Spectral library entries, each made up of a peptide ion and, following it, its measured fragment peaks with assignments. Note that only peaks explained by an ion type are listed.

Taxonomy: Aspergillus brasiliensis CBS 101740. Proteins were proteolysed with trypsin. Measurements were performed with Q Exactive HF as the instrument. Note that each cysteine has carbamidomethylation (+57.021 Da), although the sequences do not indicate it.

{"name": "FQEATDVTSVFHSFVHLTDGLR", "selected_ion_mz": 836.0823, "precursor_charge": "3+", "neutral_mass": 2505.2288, "Mz": [276.134,1144.610,1116.059,345.223,1281.656,1428.733,811.439,1016.016,858.448,1051.531,405.176,1057.582,259.107,965.486,1107.055,907.978,561.298,175.119,714.872,910.509,1171.566,641.331,1715.879,807.919,1614.835,632.333,674.382,258.108,572.806,248.138,285.134,476.212,329.144,288.119,417.163,388.148,201.089,201.123,430.189], "abundance": [100,74,72,70,57,54,54,45,43,43,38,34,33,31,27,23,22,21,21,20,20,19,18,16,13,12,12,11,10,10,9,9,8,8,7,7,7,7,5], "assignment": ["b2","y10","y20++","y3","y11","y12","y7","y18++","y15++","y19++","b3","y9","b2-NH3","y17++","y20-H2O++","y16++","y5","y1","y12++","y8","y21-NH3++","y11++","y15","y14++","y14","y11-H2O++","y6","QE internal","y10++","a2","FH internal","b4","QEA internal","ATD internal","EATD internal","b3-NH3","EA internal","VT internal","QEAT internal"]}
ID confidence: 99%

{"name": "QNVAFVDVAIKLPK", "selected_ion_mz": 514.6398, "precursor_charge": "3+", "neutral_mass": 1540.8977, "Mz": [120.080,129.102,244.165,669.464,325.149,219.113,883.555,191.118,226.081,147.112,426.307,395.202,542.266,485.345,243.108,215.102,598.428], "abundance": [100,82,75,60,46,45,41,38,37,34,32,31,30,29,27,24,23], "assignment": ["imm(F)","y1-H2O","y2","y6","b3-NH3","AF internal","y8","AF-CO internal","b2-NH3","y1","AIKL internal","b4-H2O","b5-H2O","y4","b2","VD internal","y5"]}
ID confidence: 99%